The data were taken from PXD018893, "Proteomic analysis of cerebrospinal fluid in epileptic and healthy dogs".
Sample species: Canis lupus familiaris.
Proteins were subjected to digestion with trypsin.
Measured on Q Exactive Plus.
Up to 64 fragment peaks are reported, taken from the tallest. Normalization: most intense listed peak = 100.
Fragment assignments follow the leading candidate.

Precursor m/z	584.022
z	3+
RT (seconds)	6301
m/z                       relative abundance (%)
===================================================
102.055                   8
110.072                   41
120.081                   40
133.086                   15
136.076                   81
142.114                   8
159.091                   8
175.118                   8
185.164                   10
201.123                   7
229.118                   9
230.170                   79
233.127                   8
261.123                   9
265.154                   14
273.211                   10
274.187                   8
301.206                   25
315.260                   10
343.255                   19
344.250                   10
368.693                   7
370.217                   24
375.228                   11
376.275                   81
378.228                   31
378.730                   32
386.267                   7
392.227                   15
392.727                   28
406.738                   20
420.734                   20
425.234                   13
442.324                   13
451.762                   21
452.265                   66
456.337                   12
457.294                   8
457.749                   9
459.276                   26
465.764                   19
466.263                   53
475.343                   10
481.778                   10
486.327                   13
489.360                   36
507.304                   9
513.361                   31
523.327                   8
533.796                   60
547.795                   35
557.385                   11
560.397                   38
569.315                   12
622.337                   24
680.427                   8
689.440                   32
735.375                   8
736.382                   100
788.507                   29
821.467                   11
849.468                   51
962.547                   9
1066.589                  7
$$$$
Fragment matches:
376.275: y1
489.360: y2
560.397: y3
689.440: y4
788.507: y5
459.276: b3
622.337: b4
736.382: b5
849.468: b6
962.547: b7
821.467: a6
102.055: immonium E
136.076: immonium Y
230.170: tag ion
Candidates: {"(+229.16)-GATYNIIVEALK(+229.16)": "98%"}
Mods: a TMT 6/10/11-plex tag on the N-terminus and a TMT 6/10/11-plex tag on K12
Chemical formula: C75[13C]8H138N16[15N]2O22
Calculated monoisotopic mass: 1749.0442 Da
Cleavages seen: 9 of 11
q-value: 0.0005
Observed mass: 1749.044 Da
Order not shown by the fragments: G1-T3